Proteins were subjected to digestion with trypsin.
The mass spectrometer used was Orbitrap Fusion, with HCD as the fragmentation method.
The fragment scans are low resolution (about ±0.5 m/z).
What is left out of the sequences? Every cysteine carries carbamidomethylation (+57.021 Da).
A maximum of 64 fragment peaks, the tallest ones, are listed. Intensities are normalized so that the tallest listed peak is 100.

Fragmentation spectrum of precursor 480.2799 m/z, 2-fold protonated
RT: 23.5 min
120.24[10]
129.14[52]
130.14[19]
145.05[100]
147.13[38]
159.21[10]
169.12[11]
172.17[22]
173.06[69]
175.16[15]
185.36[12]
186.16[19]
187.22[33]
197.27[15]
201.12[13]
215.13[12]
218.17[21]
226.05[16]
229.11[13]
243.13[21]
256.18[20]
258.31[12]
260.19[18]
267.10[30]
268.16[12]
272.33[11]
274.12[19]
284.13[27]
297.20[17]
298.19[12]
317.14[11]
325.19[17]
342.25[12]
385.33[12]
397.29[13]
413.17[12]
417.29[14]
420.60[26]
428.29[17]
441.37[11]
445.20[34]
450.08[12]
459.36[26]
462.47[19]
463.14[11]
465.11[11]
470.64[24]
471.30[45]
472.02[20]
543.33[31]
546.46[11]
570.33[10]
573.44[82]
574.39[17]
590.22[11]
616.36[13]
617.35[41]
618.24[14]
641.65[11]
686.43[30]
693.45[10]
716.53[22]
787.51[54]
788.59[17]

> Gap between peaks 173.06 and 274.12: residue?
The separation is 101.06, consistent with threonine (T) at residue mass 101.05.

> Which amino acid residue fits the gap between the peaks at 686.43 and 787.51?
Gap 101.08: threonine (T), residue mass 101.05.

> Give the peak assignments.
  145.05 a2
  573.44 y6
  173.06 b2
  787.51 y8
  129.14 y1-H2O
  471.30 precursor-H2O^2
  147.13 y1
  686.43 y7
  459.36 y5
  218.17 y2
  256.18 b3-H2O
  274.12 b3
  574.39 y6 iso1
  788.59 y8 iso1
  201.12 y2-NH3
  317.14 y3

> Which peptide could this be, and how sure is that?
TATLNAAVAK, 0.99

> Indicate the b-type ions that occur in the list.
b2 and b3.

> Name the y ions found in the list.
y1, y2, y3, y5, y6, y7 and y8.

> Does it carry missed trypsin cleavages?
Count: 0.